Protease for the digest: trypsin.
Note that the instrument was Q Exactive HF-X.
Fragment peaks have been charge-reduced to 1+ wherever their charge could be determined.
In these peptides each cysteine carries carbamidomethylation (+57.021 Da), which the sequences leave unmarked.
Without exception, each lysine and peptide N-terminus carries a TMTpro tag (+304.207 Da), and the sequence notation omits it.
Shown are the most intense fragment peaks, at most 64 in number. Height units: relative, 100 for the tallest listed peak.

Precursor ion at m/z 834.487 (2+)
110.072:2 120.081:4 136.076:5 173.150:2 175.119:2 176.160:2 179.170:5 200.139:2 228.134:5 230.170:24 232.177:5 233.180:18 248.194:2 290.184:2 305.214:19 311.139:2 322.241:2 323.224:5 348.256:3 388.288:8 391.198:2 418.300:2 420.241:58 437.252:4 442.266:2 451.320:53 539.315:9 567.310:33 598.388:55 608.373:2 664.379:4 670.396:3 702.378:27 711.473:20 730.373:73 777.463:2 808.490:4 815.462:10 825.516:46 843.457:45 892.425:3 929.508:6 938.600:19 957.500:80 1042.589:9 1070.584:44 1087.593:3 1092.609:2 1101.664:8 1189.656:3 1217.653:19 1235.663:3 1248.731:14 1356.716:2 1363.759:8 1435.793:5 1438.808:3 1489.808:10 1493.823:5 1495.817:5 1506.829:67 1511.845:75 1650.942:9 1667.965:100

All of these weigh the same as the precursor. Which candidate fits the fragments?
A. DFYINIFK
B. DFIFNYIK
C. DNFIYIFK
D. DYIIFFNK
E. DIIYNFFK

The peptide is DFYINIFK (A). Looking at matched b and y ions, we get 14 for A, 6 for B, 8 for C, 4 for D and 6 for E.

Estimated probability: 99%
Peaks accounted for:
mz,ion
1667.965,p
957.500,b5
730.373,b3
420.241,b1
598.388,y2
451.320,y1
825.516,y4
843.457,b4
1070.584,b6
567.310,b2
702.378,a3
711.473,y3
938.600,y5
305.214,tag ion
1217.653,b7
1248.731,y7
815.462,a4
1042.589,a6
539.315,a2
1101.664,y6
929.508,a5
228.134,int IN
136.076,immonium Y
808.490,y4-NH3
120.081,immonium F
1189.656,a7
200.139,int IN-CO
311.139,int FY
391.198,int YIN